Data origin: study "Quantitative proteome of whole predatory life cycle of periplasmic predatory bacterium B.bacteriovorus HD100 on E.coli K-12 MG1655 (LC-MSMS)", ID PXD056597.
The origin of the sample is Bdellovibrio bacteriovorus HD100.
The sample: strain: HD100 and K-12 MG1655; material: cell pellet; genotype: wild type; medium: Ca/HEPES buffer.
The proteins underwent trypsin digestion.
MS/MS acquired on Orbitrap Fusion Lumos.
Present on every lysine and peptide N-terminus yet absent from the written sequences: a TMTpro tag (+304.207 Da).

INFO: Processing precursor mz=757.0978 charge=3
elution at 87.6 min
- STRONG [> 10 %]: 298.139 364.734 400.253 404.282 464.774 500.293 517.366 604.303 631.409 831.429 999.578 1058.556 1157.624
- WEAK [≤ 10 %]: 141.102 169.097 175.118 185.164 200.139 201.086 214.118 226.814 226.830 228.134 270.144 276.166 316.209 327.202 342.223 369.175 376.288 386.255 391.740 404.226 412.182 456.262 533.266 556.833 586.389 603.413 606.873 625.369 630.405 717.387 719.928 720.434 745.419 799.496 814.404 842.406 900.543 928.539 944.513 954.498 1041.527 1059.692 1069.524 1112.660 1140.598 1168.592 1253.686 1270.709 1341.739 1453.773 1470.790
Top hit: VINPAEAIVNLNLAEQTR, very strong, 99%
Mods: only the fixed ones; Calculated monoisotopic mass: 2268.2762 Da; Precursor error: -2.1 ppm; Share of listed intensity explained: 64%; Protein match: RNA polymerase sigma factor SigA (rpoD, Q6MR57); Location: 524-541
Marked peaks: 141.102 -> internal PA-CO, 169.097 -> internal PA, 175.118 -> y1, 200.139 -> internal IN-CO, 201.086 -> internal AE, 214.118 -> internal VN, 228.134 -> internal IN, 276.166 -> y2, 298.139 -> internal PAE, 327.202 -> internal IVN, 369.175 -> internal PAEA, 376.288 -> a1, 404.226 -> y3, 404.282 -> b1, 412.182 -> internal NPAE, 517.366 -> b2, 533.266 -> y4, 603.413 -> a3, 604.303 -> y5, 631.409 -> b3, 717.387 -> y6, 799.496 -> b5, 814.404 -> y7-NH3, 831.429 -> y7, 900.543 -> a6, 928.539 -> b6, 944.513 -> y8, 999.578 -> b7, 1041.527 -> y9-NH3, 1058.556 -> y9, 1112.660 -> b8, 1140.598 -> y10-NH3, 1157.624 -> y10, 1253.686 -> y11-NH3, 1270.709 -> y11, 1341.739 -> y12, 1453.773 -> y13-NH3, 1470.790 -> y13